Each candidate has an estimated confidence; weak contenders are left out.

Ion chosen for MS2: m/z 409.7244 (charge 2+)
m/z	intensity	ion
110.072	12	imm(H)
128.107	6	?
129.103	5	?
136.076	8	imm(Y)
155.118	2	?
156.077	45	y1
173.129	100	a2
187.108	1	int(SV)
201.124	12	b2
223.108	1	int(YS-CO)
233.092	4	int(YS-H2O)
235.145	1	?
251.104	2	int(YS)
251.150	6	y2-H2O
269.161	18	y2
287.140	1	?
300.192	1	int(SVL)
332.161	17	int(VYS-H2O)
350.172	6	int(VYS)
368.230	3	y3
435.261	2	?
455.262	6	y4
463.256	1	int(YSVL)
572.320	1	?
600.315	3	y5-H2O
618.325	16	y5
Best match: TVYSVLH
How sure: almost certain
Modified residues: none; Matched intensity: 93%; Cleavages seen: 5 of 6; Species: Homo sapiens; Residues the ladder does not order: T1-V2

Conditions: Organism of origin: Homo sapiens. Fragmentation was carried out by HCD.